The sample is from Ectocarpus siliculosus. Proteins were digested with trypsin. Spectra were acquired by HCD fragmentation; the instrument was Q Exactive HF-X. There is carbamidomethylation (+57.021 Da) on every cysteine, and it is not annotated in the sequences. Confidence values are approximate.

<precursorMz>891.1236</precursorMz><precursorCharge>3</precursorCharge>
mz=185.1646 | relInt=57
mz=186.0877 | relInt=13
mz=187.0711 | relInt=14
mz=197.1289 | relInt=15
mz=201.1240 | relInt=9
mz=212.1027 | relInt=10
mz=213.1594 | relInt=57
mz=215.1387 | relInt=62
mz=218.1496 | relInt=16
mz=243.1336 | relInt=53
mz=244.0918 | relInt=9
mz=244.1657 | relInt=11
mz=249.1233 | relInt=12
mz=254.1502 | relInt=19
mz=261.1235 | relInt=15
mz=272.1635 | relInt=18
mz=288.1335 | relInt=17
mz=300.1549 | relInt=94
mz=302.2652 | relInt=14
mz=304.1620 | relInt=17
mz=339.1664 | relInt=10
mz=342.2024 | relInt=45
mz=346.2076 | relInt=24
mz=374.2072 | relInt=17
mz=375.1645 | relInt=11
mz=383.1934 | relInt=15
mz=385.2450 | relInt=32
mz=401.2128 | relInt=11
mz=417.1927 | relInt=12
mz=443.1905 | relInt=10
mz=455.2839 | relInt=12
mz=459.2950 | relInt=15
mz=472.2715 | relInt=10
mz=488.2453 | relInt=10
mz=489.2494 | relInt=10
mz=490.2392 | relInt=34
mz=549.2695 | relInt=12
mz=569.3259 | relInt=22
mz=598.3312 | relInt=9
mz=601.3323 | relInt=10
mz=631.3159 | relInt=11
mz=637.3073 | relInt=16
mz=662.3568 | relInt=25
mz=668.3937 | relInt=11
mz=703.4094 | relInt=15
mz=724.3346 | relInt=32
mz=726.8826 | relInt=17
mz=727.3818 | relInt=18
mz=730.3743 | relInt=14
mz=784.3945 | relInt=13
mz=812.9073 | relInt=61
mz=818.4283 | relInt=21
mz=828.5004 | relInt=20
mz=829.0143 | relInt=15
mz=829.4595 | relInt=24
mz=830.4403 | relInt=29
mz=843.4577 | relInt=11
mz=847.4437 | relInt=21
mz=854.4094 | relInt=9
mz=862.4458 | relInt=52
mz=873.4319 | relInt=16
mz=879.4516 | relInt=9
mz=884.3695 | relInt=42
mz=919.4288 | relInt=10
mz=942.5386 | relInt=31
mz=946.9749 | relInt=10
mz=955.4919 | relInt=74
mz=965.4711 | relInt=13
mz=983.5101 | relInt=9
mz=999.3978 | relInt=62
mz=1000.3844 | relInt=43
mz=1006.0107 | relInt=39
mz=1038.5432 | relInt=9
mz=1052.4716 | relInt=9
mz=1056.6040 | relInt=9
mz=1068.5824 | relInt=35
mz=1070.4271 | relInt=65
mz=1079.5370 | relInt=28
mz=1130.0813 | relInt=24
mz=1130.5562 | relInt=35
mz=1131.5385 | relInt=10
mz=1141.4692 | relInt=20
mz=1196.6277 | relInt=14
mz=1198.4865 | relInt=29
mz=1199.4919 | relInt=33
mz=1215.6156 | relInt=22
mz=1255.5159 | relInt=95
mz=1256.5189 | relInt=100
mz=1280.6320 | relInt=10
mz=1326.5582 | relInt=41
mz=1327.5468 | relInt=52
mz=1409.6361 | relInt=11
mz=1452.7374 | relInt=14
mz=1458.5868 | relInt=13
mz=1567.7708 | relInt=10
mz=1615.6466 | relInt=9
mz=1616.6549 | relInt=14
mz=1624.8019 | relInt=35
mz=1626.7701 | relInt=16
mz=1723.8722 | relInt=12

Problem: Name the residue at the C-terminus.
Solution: K = lysine.

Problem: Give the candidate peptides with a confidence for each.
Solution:
- LEGLTFTWVGDGNNVLHDLMLGAAK [very high, 99%]

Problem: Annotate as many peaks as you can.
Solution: 201.1240 -> y2-17 | 215.1387 -> a2 | 218.1496 -> y2 | 243.1336 -> b2 | 272.1635 -> a3 | 300.1549 -> b3 | 346.2076 -> y4 | 401.2128 -> y8-17^2+ | 459.2950 -> y5 | 703.4094 -> y7 | 726.8826 -> y14^2+ | 727.3818 -> y14^2+ M+1 | 784.3945 -> y15^2+ | 812.9073 -> y16^2+ | 862.4458 -> y17^2+ | 946.9749 -> y18-17^2+ | 955.4919 -> y9 | 1006.0107 -> y19^2+ | 1068.5824 -> y10 | 1079.5370 -> y20^2+ | 1567.7708 -> y15 | 1624.8019 -> y16 | 1723.8722 -> y17
Likely co-fragmented peptide: VIEINPYLLGTMAGGAADCSFWER/3 at m/z 890.76, with 213.1594 -> b2 | 304.1620 -> y2 | 342.2024 -> b3 | 455.2839 -> b4 | 490.2392 -> y3 | 569.3259 -> b5 | 637.3073 -> y4 | 724.3346 -> y5 | 884.3695 -> y6 | 999.3978 -> y7 | 1070.4271 -> y8 | 1141.4692 -> y9 | 1198.4865 -> y10 | 1255.5159 -> y11 | 1615.6466 -> y15